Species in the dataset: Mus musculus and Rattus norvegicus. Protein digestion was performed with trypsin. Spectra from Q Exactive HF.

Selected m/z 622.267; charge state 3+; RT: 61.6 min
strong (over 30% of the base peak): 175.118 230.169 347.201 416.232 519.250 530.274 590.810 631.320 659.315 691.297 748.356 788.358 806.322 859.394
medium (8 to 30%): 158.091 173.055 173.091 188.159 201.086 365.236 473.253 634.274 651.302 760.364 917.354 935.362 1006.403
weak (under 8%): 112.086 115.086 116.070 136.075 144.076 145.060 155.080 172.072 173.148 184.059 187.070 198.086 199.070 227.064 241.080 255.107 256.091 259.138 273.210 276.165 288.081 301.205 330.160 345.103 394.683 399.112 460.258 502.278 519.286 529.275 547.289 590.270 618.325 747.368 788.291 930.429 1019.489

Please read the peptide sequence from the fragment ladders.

The 3+ precursor at m/z 622.267 corresponds to a neutral mass of 1863.779 Da.

y-ion ladder, read starting at the C-terminus, from H2O plus a proton (19.018):
y1 175.118: +156.100 = R
y2 276.165: +101.047 = T
y3 347.201: +71.036 = A
y5 519.250: +172.049 = possibly D + G (order not shown)
y6 634.274: +115.024 = D
y7 691.297: +57.023 = G
y8 806.322: +115.025 = D
y9 935.362: +129.040 = E
y10 1006.403: +71.041 = A
Difference between MH+ and the last y ion: 858.38 = a gap of unknown composition

The b ions, taken from the N-terminus, build up from a proton (1.007):
b1 301.205: +300.198 = A with the terminal +229.16
b2 416.232: +115.027 = D
b3 473.253: +57.021 = G
b4 530.274: +57.021 = G
b5 659.315: +129.041 = E
b6 788.358: +129.043 = E
b7 859.394: +71.036 = A
b8 930.429: +71.035 = A

From these steps alone: [TMT6plex]-ADGGEEAAEDGD[172.049]ATR.

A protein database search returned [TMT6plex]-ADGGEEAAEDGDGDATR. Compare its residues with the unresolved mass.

GD accounts for the 172.049 gap (calc. 172.048).
Total: 1863.792 Da calculated, 1863.779 Da from the precursor.

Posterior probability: 99%
Interpreted peaks: b6 at 788.358; b5 at 659.315; whole tag at 230.169; y1 at 175.118; y8 at 806.322; b4 at 530.274; y7 at 691.297; y5 at 519.250; a5 at 631.320; b7 at 859.394; y3 at 347.201; b2 at 416.232; y9 at 935.362; y1-NH3 at 158.091; y10 at 1006.403; a6 at 760.364; internal EA at 201.086; b3 at 473.253; internal DG at 173.055; internal AT at 173.091; y6 at 634.274; y9-H2O at 917.354; b1 at 301.205; b8 at 930.429; y2-NH3 at 259.138; internal AT-H2O at 155.080; y2 at 276.165; internal DG-CO at 145.060; a4 at 502.278; internal DGDG at 345.103; a1 at 273.210; internal GE at 187.070; internal DGD at 288.081; imm(R-NH3) at 112.086